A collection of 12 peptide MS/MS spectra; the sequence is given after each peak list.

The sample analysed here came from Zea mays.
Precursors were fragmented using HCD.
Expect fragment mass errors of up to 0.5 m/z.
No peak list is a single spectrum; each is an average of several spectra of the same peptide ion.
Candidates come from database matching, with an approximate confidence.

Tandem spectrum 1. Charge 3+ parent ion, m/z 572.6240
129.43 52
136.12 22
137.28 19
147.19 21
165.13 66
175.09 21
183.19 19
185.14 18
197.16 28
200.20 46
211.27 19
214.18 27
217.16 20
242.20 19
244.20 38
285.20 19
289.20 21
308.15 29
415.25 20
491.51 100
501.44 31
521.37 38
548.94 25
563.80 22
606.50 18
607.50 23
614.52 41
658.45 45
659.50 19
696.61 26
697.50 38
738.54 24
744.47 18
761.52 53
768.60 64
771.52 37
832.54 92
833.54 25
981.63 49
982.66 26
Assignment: FC[Carbamidomethyl]QLADPLLHGGYPK, probability 0.99
Mods: carbamidomethylation on C2 | Theoretical neutral mass: 1714.8501 Da | Bonds covered: 9 of 14
Peak labels: 491.51 (y_9^2), 832.54 (b_7), 981.63 (y_9), 658.45 (y_6), 521.37 (y_5), 244.20 (y_2), 771.52 (y_7), 308.15 (b_2), 982.66 (y_9 13C), 833.54 (b_7 13C), 548.94 (y_10^2), 136.12 (immonium Y), 147.19 (y_1), 659.50 (y_6 13C)

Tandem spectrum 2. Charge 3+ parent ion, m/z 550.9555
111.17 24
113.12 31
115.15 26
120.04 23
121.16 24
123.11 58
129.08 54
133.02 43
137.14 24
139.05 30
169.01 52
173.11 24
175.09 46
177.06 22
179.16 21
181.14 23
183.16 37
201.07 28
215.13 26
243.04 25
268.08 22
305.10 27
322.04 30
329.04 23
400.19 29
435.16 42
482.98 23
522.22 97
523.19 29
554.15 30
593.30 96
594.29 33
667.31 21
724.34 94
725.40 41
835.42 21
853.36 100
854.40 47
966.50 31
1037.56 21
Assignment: GAEAALTAIEMASLFR, probability 0.99
Mods: none | Theoretical neutral mass: 1649.8447 Da | Bonds covered: 12 of 15
Peak labels: 853.36 (y_7), 522.22 (y_4), 593.30 (y_5), 724.34 (y_6), 129.08 (b_2), 854.40 (y_7 13C), 175.09 (y_1), 435.16 (y_3), 725.40 (y_6 13C), 594.29 (y_5 13C), 966.50 (y_8), 322.04 (y_2), 523.19 (y_4 13C), 400.19 (b_5), 305.10 (y_2-17), 329.04 (b_4), 120.04 (immonium F), 667.31 (b_8-18), 1037.56 (y_9), 835.42 (y_7-18)

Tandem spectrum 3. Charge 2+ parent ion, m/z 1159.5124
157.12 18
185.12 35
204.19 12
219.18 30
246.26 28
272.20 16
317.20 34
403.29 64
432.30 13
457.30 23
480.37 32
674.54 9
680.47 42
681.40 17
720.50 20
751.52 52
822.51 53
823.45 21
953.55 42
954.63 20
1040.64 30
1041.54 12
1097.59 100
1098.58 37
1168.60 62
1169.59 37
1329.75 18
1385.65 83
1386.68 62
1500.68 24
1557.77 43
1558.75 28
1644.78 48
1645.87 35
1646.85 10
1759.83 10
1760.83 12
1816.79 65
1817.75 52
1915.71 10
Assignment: LAFAVGDSGDGC[Carbamidomethyl]AGSMAAEAYAAR, probability 0.99
Mods: carbamidomethylation on C12 | Theoretical neutral mass: 2317.0103 Da | Bonds covered: 18 of 23
Peak labels: 1097.59 (y_11), 1385.65 (y_14), 1816.79 (y_19), 403.29 (b_4), 1386.68 (y_14 13C), 1168.60 (y_12), 822.51 (y_8), 1817.75 (y_19 13C), 751.52 (y_7), 1644.78 (y_17), 1557.77 (y_16), 953.55 (y_9), 680.47 (y_6), 1169.59 (y_12 13C), 1098.58 (y_11 13C), 185.12 (b_2), 1645.87 (y_17 13C), 317.20 (y_3), 480.37 (y_4), 1040.64 (y_10), 1558.75 (y_16 13C), 246.26 (y_2), 1500.68 (y_15), 823.45 (y_8 13C), 954.63 (y_9 13C), 157.12 (y_1-18 or a_2), 681.40 (y_6 13C), 1041.54 (y_10 13C), 1760.83 (y_18 13C), 1915.71 (y_20), 1759.83 (y_18), 674.54 (b_7)

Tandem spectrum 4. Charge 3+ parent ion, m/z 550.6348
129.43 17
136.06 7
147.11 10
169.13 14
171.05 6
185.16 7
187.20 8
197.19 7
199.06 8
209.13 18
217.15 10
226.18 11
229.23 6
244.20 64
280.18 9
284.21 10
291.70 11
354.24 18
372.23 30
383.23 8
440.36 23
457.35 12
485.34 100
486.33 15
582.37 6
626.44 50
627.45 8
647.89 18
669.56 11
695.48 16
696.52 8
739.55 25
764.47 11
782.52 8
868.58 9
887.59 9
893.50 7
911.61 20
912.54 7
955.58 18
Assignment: HAYIPLSELGEPVPK, probability 0.99
Mods: none | Theoretical neutral mass: 1648.8825 Da | Bonds covered: 11 of 14
Peak labels: 485.34 (b_4), 244.20 (y_2), 626.44 (y_6), 372.23 (b_3), 739.55 (y_7), 440.36 (y_4), 911.61 (b_8), 955.58 (y_9), 354.24 (b_3-18), 209.13 (b_2), 695.48 (b_6), 486.33 (b_4 13C), 457.35 (a_4), 291.70 (b_5^2), 226.18 (y_2-18), 764.47 (b_7-18), 147.11 (y_1), 868.58 (y_8), 627.45 (y_6 13C), 696.52 (b_6 13C), 782.52 (b_7), 136.06 (immonium Y), 912.54 (b_8 13C), 893.50 (b_8-18), 582.37 (b_5)

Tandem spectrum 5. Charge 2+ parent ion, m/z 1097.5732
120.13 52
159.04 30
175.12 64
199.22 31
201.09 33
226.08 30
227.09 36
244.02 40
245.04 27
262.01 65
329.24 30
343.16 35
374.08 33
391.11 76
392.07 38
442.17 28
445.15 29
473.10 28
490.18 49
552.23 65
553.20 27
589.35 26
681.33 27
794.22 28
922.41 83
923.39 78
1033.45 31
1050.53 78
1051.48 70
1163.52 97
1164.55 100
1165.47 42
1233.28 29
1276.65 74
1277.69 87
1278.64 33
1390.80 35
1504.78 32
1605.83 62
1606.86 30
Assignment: FNEVVTNLLLQ[Deamidated]GALETFER, probability 0.85; FNEVVTN[Deamidated]LLLQGALETFER, probability 0.15
Mods: deamidation on Q11 | Theoretical neutral mass: 2193.1317 Da | Bonds covered: 13 of 18
Peak labels for the first candidate: 1164.55 (y_10), 1277.69 (y_11), 922.41 (y_8), 391.11 (b_3), 1051.48 (y_9), 262.01 (b_2), 552.23 (y_4), 175.12 (y_1), 1605.83 (y_14), 490.18 (b_4), 1165.47 (y_10 13C), 244.02 (b_2-18), 1390.80 (y_12), 374.08 (b_3-17), 1278.64 (y_11 13C), 1504.78 (y_13), 1606.86 (y_14 13C), 473.10 (b_4-17), 794.22 (y_6 or y_14-18^2), 681.33 (y_5), 553.20 (y_4 13C), 589.35 (b_5)

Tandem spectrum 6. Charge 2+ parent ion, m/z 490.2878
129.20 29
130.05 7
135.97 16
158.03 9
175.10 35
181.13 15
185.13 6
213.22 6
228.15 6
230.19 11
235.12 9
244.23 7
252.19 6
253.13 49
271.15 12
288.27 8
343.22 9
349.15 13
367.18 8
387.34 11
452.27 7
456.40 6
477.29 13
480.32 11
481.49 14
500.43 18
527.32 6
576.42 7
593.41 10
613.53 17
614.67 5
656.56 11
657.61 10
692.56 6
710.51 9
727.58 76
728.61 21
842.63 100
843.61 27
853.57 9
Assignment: HDNLIVLR, probability 0.99
Mods: none | Theoretical neutral mass: 978.5611 Da | Bonds covered: 7 of 7
Peak labels: 842.63 (y_7), 727.58 (y_6), 253.13 (b_2), 175.10 (y_1), 843.61 (y_7 13C), 728.61 (y_6 13C), 500.43 (y_4), 613.53 (y_5), 481.49 (p-18^2), 349.15 (b_3-18), 480.32 (b_4), 387.34 (y_3), 593.41 (b_5), 710.51 (y_6-17), 235.12 (b_2-18), 367.18 (b_3), 288.27 (y_2), 576.42 (b_5-17), 452.27 (a_4), 692.56 (b_6), 614.67 (y_5 13C)

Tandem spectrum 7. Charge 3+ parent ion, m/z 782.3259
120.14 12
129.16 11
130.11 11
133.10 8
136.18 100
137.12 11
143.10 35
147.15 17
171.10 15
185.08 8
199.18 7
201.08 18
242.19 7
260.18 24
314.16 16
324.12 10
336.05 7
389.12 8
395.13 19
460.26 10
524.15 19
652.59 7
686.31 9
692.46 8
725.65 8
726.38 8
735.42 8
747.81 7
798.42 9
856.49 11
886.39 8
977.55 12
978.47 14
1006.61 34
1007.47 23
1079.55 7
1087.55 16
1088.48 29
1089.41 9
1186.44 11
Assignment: GLYGDEDTNGHVDNMC[Carbamidomethyl]C[Carbamidomethyl]FIK, probability 0.90
Mods: carbamidomethylation on C16 and carbamidomethylation on C17 | Theoretical neutral mass: 2343.9559 Da | Bonds covered: 9 of 19
Peak labels: 136.18 (immonium Y), 143.10 (a_2), 1006.61 (y_17^2), 260.18 (y_2), 147.15 (y_1), 1087.55 (y_8), 171.10 (b_2), 120.14 (immonium F), 129.16 (y_1-18), 1186.44 (y_9), 798.42 (y_13^2), 725.65 (y_18^3), 389.12 (y_3-18), 735.42 (b_14-18^2), 747.81 (y_12^2), 652.59 (y_16^3), 242.19 (y_2-18)

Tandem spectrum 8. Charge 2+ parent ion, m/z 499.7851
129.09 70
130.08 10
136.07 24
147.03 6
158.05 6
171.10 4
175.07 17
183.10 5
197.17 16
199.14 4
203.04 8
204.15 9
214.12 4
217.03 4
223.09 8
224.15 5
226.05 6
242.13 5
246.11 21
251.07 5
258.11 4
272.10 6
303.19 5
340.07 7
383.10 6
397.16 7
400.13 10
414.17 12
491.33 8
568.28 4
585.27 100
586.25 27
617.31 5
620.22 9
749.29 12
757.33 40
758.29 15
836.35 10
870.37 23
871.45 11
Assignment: KIGDPIEAR, probability 0.99
Mods: none | Theoretical neutral mass: 997.5556 Da | Bonds covered: 5 of 8
Peak labels: 585.27 (y_5), 757.33 (y_7), 586.25 (y_5 13C), 870.37 (y_8), 246.11 (y_2), 175.07 (y_1), 758.29 (y_7 13C), 414.17 (b_4), 871.45 (y_8 13C), 397.16 (b_4-17), 158.05 (y_1-17), 242.13 (b_2), 568.28 (y_5-17), 214.12 (a_2)

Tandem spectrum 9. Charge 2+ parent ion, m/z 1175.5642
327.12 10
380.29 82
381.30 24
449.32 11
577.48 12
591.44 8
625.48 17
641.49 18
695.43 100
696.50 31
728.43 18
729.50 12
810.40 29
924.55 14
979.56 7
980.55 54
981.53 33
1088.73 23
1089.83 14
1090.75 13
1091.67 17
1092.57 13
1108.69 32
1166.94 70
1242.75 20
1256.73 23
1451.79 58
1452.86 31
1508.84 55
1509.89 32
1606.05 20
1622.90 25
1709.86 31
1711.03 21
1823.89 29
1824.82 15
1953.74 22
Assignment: HFIENSNGPVFQGLDASAGSFR, probability 0.90
Mods: none | Theoretical neutral mass: 2349.1138 Da | Bonds covered: 10 of 21
Peak labels: 695.43 (y_7), 380.29 (b_3-18), 1166.94 (p-18^2), 1451.79 (y_14), 1508.84 (y_15), 980.55 (y_10), 981.53 (y_10 13C), 1509.89 (y_15 13C), 1108.69 (y_11), 1452.86 (y_14 13C), 1709.86 (y_17), 696.50 (y_7 13C), 1823.89 (y_18), 810.40 (y_8), 1622.90 (y_16), 381.30 (b_3-18 13C), 1088.73 (b_21^2), 1711.03 (y_17 13C), 1242.75 (b_11), 728.43 (b_6), 641.49 (b_5), 1091.67 (y_11-17), 1824.82 (y_18 13C), 1092.57 (y_11-17 13C), 449.32 (y_4-17), 979.56 (b_9-17)

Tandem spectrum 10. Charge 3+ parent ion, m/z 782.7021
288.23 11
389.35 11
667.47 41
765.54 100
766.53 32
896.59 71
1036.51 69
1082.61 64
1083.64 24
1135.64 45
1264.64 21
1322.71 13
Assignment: ILEHSPDDEVEGEMVYLQSR, probability 0.90
Mods: none | Theoretical neutral mass: 2345.0845 Da | Bonds covered: 5 of 19
Peak labels: 765.54 (y_6), 896.59 (y_7), 1036.51 (b_9), 1082.61 (y_9), 1135.64 (b_10), 766.53 (y_6 13C), 1083.64 (y_9 13C), 1264.64 (b_11)

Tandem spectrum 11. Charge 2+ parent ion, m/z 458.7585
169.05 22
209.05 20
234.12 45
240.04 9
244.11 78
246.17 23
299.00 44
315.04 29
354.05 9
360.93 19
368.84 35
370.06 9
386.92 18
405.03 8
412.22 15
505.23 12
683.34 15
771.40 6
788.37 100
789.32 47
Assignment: KPDASIASK, probability 0.90
Mods: none | Theoretical neutral mass: 915.5025 Da | Bonds covered: 3 of 8
Peak labels: 788.37 (y_8), 244.11 (y_5-18^2), 789.32 (y_8 13C), 234.12 (y_2), 209.05 (b_2-17), 683.34 (b_7), 412.22 (b_4), 505.23 (y_5), 771.40 (y_8-17)

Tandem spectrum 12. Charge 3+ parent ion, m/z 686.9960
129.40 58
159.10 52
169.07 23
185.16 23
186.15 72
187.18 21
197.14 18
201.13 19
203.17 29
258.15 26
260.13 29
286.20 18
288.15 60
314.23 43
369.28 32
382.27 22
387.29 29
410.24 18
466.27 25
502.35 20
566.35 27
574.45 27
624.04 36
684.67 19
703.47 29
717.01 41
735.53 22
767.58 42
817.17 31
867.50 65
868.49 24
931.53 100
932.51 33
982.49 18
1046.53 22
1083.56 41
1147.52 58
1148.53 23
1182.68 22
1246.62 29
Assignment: GAGQIVTWVTDPMHGNTM[Oxidation]K, probability 0.95
Mods: oxidation on M18 | Theoretical neutral mass: 2057.9663 Da | Bonds covered: 11 of 18
Peak labels: 931.53 (y_8), 186.15 (b_3), 1147.52 (y_10), 159.10 (immonium W), 314.23 (b_4), 767.58 (y_13^2), 717.01 (y_12^2), 624.04 (y_11^2), 932.51 (y_8 13C), 817.17 (y_14^2), 703.47 (y_6), 1246.62 (y_11), 566.35 (y_5), 574.45 (y_10^2), 466.27 (y_8^2), 1148.53 (y_10 13C), 1046.53 (y_9), 410.24 (b_5-17), 286.20 (a_4)